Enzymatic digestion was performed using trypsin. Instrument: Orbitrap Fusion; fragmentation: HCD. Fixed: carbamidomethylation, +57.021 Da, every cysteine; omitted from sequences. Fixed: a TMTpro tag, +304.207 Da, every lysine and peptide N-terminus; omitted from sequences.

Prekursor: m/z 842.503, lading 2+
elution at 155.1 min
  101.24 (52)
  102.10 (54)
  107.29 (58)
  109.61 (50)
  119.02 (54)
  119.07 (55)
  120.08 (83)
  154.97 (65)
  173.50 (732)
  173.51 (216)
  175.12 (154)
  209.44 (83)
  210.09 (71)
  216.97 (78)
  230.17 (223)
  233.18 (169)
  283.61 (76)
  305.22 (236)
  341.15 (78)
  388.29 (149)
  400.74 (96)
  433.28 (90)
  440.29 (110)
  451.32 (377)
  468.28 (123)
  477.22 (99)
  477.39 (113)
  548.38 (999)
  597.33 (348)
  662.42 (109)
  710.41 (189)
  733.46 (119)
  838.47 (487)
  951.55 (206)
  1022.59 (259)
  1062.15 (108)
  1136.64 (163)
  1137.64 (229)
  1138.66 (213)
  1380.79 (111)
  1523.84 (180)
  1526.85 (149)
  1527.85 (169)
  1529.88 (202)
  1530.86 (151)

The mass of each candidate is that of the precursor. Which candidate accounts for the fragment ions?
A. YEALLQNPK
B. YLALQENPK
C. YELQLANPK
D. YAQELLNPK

Answer C: YELQLANPK. The matched b and y ions number 7 for A, 6 for B, 11 for C and 6 for D.

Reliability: almost certain, 99%
Identified fragments: tag ion = 305.22, a1 = 440.29, y1 = 451.32, b1 = 468.28, y2 = 548.38, b2 = 597.33, y3 = 662.42, b3 = 710.41, y4 = 733.46, b4 = 838.47, b5 = 951.55, b6 = 1022.59, b7 = 1136.64, b7+i = 1137.64